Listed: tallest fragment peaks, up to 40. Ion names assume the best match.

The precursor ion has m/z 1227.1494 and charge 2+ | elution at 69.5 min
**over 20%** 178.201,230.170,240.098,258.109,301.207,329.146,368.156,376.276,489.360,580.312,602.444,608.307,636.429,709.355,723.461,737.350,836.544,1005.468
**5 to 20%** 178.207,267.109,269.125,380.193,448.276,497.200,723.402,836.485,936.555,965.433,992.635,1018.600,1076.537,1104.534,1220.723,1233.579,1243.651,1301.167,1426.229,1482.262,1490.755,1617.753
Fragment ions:
  230.170 cleaved tag
  269.125 internal-PGN
  301.207 b(1)+
  376.276 y(1)+
  448.276 b(2)+
  489.360 y(2)+
  580.312 a(3)+
  608.307 b(3)+
  636.429 y(3)+
  709.355 a(4)+
  723.461 y(4)+
  737.350 b(4)+
  836.544 y(5)+
  992.635 y(7)+
  1005.468 b(7)+
  1076.537 a(8)+
  1104.534 b(8)+
  1220.723 y(9)+
  1233.579 b(9)+
  1617.753 b(13)+
Putative peptide: [TMT6plex]-AFC[Carbamidomethyl]EPGNVENNGVLSFIK[TMT6plex] [0.99]
Error: +0.7 ppm; Intensity explained: 61%; Bonds covered: 13 of 17; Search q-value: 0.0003; Protein: Tyrosine--tRNA ligase, cytoplasmic (Yars1, Q91WQ3); Protein positions: 248-265; Taxon: Mus musculus; Precursor neutral mass: 2452.284 Da; Order not fixed by the main ion series: P5-N7, G12-V13

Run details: The specimen is from Mus musculus. The sample: run type: fraction series; material: liver; genotype: Hlcs floxed; time: 24 h fasted; tmt mix: eGFP-injected control and iCre-injected Hlcs liver knockout; fraction: 9. The proteins had been digested by trypsin. How were the spectra acquired? On Orbitrap Fusion Lumos, using HCD.